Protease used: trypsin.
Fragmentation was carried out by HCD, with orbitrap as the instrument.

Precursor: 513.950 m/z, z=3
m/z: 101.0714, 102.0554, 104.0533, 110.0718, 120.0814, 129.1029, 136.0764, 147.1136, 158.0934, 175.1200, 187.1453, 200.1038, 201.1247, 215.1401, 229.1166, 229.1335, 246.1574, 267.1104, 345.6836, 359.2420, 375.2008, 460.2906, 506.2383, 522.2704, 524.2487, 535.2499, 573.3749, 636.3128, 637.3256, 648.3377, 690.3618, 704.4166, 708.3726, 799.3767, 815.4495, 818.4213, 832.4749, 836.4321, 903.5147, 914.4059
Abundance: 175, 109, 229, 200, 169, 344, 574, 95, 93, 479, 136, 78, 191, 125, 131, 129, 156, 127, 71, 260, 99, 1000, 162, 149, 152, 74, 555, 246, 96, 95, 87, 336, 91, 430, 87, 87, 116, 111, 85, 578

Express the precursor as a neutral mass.
1538.828 Da [(m/z − 1.00728) × 3].

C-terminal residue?
Arginine (R).

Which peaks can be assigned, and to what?
y4 at 460.2906 | y5 at 573.3749 | y1 at 175.1200 | y6 at 704.4166 | y3 at 359.2420 | immonium M at 104.0533 | immonium H at 110.0718 | immonium Q at 101.0714 | b4-H2O at 506.2383 | y2 at 246.1574 | b4 at 524.2487 | internal-LT-CO at 187.1453 | y2-NH3 at 229.1335 | internal-EH at 267.1104 | internal-LT at 215.1401 | y7 at 832.4749 | b7 at 836.4321 | a1 at 102.0554 | y1-NH3 at 158.0934 | b6 at 708.3726 | y7-NH3 at 815.4495 | b7-H2O at 818.4213 | b6-H2O at 690.3618 | y8 at 903.5147 | internal-AQ at 200.1038 | b6-H2O(2+) at 345.6836

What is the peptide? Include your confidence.
EKEHLAQMLTIAR
Posterior probability: 0.99

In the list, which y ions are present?
y1, y2, y3, y4, y5, y6, y7 and y8.

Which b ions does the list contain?
b4, b6 and b7.

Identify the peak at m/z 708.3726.
m/z 708.3726 is identified as b6, representing the first 6 residues (EKEHLA), charge 1+.